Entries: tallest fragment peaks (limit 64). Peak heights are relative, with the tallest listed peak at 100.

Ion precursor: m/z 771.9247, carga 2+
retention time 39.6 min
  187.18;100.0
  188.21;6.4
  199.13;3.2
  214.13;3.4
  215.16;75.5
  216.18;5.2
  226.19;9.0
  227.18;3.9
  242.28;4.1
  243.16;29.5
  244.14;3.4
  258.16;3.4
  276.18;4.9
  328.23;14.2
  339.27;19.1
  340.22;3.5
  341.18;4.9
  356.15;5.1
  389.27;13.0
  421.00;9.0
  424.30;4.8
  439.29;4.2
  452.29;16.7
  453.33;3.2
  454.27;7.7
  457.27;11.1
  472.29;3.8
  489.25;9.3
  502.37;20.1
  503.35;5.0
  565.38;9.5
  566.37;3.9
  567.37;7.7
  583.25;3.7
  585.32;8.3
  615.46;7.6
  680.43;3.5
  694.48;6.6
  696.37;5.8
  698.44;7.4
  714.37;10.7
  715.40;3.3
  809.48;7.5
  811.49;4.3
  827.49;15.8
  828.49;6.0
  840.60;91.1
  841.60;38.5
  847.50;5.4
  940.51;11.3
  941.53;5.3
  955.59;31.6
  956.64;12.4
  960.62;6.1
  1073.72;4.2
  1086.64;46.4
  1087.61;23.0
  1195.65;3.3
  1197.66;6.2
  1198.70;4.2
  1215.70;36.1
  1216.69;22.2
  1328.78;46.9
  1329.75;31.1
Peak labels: 187.18 -> a(2), 215.16 -> b(2), 258.16 -> y(2)-H2O, 276.18 -> y(2), 328.23 -> b(3), 389.27 -> y(3), 421.00 -> y(7)²⁺, 439.29 -> b(4)-H2O, 457.27 -> b(4), 502.37 -> y(4), 503.35 -> y(4) M+1, 615.46 -> y(5), 840.60 -> y(7), 841.60 -> y(7) M+1, 955.59 -> y(8), 956.64 -> y(8) M+1, 1086.64 -> y(9), 1087.61 -> y(9) M+1, 1197.66 -> y(10)-H2O, 1215.70 -> y(10), 1216.69 -> y(10) M+1, 1328.78 -> y(11), 1329.75 -> y(11) M+1
Putative peptide: TILEMDPQIILEK
Certainty: confident, 99%
Modified residues: none
Formula: C69H119N15O22S
Mass error: -1.7 ppm
Intensity explained: 69%
Bonds covered: 9 of 12
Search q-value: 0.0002
Order taken from the database: T1-I2, P7-Q8, E12-K13

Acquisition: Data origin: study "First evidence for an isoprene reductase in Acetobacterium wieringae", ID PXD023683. Enzyme used for proteolysis: trypsin. The mass spectrometer used was Orbitrap Fusion Lumos, with HCD as the fragmentation method. MS2 resolution: low (0.5 m/z tolerance).